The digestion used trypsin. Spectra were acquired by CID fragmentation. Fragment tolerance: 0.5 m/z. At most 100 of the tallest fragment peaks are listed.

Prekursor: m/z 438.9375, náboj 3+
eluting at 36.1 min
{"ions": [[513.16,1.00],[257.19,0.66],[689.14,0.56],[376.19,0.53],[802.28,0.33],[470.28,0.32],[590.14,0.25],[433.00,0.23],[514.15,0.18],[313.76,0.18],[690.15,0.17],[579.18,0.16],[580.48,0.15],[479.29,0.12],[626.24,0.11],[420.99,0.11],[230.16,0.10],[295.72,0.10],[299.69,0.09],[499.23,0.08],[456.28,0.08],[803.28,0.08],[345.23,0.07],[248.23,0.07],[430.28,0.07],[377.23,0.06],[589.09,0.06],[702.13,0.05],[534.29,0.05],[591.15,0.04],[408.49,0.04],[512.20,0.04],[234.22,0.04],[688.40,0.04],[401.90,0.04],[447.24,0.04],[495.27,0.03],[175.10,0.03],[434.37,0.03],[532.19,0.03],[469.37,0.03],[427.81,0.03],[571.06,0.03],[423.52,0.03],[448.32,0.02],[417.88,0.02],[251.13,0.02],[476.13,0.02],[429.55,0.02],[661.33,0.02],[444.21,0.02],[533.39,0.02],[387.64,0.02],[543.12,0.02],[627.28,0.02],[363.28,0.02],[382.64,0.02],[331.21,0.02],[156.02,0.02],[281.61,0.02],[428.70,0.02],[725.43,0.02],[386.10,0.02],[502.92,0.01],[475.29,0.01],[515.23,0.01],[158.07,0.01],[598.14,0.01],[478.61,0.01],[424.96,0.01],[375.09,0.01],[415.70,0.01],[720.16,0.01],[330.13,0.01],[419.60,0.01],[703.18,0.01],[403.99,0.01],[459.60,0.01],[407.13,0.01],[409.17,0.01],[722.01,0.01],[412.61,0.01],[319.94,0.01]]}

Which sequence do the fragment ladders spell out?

The precursor ion at m/z 438.9375 carries charge 3+, so its neutral mass is 1313.791 Da.

y fragments, read from the C-terminus, starting with one water and one proton (19.018):
y1 376.19: +357.17 = K(+229.16)
y2 513.16: +136.97 = H
y3 626.24: +113.08 = L/I
The whole peptide (MH+) lies 688.56 above the last y ion, matching a gap that this step does not resolve

Start at 1.007 (a proton) and follow the b series from the N-terminus:
b2 430.28: +429.27 = possibly A + E, or L/I + S, or T + V, after taking off the terminal +229.16
b3 590.14: +159.86 = C(+57.02)
b4 689.14: +99.00 = V
b5 802.28: +113.14 = L/I
From: last b ion; to: whole peptide (MH+ - H2O); difference: 494.51 = possibly H + K(+229.16)

Combined: [gap 429.27]C[Carbamidomethyl]VLHK[TMT6plex]. These steps give only the mass of each gap. Leu and Ile weigh the same, so both are written L.

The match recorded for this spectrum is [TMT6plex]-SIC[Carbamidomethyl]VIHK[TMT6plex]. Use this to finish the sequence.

429.27 Da is [TMT6plex]-SI, whose residues add up to 429.279.
Calculated mass 1313.790 Da; observed 1313.791 Da.

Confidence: 98%
Interpreted peaks: y2++ (257.19); y5+++ or b3++ (295.72); y3++ (313.76); b4++ (345.23); y1 (376.19); y1 13C (377.23); b2 (430.28); parent-H2O+++ (433.00); b6++ (470.28); y2 (513.16); y2 13C (514.15); b3 (590.14); b3 13C (591.15); y3 (626.24); y3 13C (627.28); b4 (689.14); b4 13C (690.15); b5 (802.28); b5 13C (803.28)